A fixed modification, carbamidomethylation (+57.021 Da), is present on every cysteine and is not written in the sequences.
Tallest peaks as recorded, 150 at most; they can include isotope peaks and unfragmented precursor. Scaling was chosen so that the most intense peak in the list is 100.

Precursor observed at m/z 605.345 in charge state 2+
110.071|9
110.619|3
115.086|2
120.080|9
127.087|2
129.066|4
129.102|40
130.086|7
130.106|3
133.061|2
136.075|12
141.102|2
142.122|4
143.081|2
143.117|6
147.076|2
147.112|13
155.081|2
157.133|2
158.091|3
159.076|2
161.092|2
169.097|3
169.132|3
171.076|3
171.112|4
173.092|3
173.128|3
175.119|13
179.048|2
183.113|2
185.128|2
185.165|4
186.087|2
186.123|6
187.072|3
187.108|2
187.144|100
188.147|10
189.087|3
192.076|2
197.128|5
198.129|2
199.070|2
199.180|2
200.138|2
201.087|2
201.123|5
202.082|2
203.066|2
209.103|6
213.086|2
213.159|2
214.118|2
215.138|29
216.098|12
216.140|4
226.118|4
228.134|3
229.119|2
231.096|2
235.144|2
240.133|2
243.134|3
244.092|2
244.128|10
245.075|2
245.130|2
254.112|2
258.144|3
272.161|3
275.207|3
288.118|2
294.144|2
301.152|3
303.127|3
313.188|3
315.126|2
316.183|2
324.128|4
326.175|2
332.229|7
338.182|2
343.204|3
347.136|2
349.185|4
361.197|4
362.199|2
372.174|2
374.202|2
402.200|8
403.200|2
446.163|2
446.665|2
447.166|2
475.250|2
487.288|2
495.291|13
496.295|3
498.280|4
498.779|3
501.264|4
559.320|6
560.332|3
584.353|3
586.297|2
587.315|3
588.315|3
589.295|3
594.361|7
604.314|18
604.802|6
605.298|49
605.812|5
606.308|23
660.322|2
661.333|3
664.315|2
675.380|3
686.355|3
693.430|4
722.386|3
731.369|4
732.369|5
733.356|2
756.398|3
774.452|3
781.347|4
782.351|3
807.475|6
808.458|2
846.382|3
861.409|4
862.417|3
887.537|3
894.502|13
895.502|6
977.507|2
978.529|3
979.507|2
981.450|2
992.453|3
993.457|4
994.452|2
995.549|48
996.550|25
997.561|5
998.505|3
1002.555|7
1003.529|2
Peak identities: 147.112 y1 +K; 275.207 y2 +K; 332.229 y3 +G; 495.291 y4 +Y; 594.361 y5 +V; 693.430 y6 +V; 807.475 y7 +N; 894.502 y8 +S; 995.549 y9 +T; 498.280 y9++; 215.138 b2 +TI; 316.183 b3 +T; 129.102 y1-H2O; 130.086 y1-NH3; 978.529 y9-NH3; 197.128 b2-H2O; 187.144 a2; 161.092 int(TS-CO); 171.076 int(TS-H2O); 186.123 int(GK); 189.087 int(TS); 202.082 int(SN); 214.118 int(NV); 301.152 int(SNV); 303.127 int(TSN); 313.188 int(NVV); 349.185 int(YGK); 402.200 int(TSNV); 136.075 imm. Y; 130.106 y1-H2O 13C; 188.147 a2 13C; 198.129 b2-H2O 13C; 216.140 b2 13C; 403.200 int(TSNV) 13C; 496.295 y4 13C; 498.779 y9++ 13C; 895.502 y8 13C; 996.550 y9 13C; 997.561 y9 13C2
Potential peptides:
- TITSNVVYGKK: almost certain, 99%
PTMs: none
Monoisotopic mass: 1208.6765 Da
Cleavage: one end was not made by the enzyme
Residues whose order the peaks leave open: T1-I2

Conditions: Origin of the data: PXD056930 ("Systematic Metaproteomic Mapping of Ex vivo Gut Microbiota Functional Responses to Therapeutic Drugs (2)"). Sample conditions: organism: human gut metagenome; material: feces (ex vivo cultured gut microbiota). Protease: trypsin. For these measurements the instrument was Orbitrap Exploris 480 and fragmentation was done by HCD.